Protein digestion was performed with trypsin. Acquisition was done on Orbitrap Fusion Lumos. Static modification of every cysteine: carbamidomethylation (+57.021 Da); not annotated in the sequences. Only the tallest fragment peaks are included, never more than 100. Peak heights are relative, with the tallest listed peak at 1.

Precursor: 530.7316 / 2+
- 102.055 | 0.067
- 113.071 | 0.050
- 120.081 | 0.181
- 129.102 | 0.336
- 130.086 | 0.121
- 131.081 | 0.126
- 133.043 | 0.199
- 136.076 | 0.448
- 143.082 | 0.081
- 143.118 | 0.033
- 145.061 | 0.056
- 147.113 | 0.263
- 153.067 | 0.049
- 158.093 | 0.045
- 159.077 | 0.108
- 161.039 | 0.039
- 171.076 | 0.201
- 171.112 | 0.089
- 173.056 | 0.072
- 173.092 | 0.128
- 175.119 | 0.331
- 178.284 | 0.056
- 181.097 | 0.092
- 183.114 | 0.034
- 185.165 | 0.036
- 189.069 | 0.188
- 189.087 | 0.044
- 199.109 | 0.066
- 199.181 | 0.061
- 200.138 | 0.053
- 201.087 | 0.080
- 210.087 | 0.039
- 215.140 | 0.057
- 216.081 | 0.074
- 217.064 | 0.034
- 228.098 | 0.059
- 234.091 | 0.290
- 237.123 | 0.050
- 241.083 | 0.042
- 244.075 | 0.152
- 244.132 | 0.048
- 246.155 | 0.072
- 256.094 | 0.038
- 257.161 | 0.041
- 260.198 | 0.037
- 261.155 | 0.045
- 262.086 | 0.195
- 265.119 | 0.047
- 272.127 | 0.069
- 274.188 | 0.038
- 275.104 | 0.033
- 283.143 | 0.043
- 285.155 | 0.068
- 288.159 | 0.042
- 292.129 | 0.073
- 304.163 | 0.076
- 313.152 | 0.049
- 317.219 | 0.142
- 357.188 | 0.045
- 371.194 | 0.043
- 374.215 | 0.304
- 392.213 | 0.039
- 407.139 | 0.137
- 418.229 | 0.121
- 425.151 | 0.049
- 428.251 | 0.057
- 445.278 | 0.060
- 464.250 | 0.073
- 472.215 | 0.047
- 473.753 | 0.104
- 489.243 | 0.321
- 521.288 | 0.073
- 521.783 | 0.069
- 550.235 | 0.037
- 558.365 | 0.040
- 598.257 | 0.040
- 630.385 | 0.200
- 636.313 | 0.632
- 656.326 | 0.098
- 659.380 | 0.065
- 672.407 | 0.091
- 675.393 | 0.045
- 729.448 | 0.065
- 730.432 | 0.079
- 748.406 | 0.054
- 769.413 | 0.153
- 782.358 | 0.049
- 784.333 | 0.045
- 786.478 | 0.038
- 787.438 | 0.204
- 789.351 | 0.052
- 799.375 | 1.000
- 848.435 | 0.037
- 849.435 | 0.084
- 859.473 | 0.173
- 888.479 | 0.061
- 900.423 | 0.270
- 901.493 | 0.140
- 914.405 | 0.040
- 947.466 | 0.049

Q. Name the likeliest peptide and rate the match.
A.
1. CTYFDQAR, probability 0.99

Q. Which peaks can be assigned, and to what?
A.
120.08,imm. F
133.04,a1
136.08,imm. Y
158.09,y1-17
175.12,y1
234.09,a2
237.12,internal TY-28
244.08,b2-18
246.16,y2
262.09,b2
265.12,internal TY
357.19,y3-17
374.22,y3
407.14,b3-18
425.15,b3
472.22,y4-17
489.24,y4
636.31,y5
799.38,y6
900.42,y7

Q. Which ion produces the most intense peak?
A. m/z 799.375: y6, the last 6 residues (YFDQAR), charge 1+.